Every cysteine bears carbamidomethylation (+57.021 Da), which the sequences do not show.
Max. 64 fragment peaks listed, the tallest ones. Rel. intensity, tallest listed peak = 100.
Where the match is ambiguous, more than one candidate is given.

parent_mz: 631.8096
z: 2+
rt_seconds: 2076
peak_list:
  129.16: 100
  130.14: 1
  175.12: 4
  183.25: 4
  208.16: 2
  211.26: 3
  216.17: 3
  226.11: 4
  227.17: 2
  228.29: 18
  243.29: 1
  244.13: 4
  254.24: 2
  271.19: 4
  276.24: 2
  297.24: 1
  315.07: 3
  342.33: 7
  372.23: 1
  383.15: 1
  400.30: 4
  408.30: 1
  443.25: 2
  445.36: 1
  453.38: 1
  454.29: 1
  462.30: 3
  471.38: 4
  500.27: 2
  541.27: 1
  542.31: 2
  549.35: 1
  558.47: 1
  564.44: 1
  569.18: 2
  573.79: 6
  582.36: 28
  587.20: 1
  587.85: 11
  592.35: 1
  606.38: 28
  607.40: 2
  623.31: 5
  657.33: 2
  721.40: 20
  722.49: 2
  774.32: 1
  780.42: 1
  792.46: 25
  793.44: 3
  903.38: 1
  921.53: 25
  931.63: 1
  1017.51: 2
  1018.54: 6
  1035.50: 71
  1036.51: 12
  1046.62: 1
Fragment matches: 175.12 is y1, 276.24 is y2, 462.30 is y3, 549.35 is y4, 606.38 is y5, 721.40 is y6, 792.46 is y7, 921.53 is y8, 1035.50 is y9, 582.36 is y10^2, 228.29 is b2, 342.33 is b3, 471.38 is b4, 657.33 is b6, 1018.54 is y9-17, 211.26 is b2-17, 443.25 is a4, 607.40 is y5 M+1, 722.49 is y6 M+1, 793.44 is y7 M+1, 1036.51 is y9 M+1
Peptide: VKNEADGSWTR
Chance of being right: 99%
Mods: none | Formula: C53H83N17O19 | Calculated mass: 1261.6051 Da | Precursor error: -0.4 ppm | Matched intensity: 59% | Cleavages seen: 10 of 10 | Species: Salmonella phage | Precursor neutral mass: 1261.605 Da | Order not fixed by the main ion series: none

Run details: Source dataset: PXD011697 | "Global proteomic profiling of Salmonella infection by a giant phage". This one is from Salmonella phage SPN3US. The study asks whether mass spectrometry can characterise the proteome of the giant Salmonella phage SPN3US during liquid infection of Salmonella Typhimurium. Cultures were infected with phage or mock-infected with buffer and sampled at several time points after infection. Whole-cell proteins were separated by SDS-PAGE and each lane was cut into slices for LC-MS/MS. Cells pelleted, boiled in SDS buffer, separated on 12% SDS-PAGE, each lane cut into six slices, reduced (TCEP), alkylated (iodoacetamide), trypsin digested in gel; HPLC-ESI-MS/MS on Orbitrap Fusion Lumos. Recorded for this sample: material: cells; medium: M9CA medium with glucose. The digesting enzyme was trypsin. The spectra were recorded on Orbitrap Fusion Lumos. Fragment tolerance: 0.5 m/z.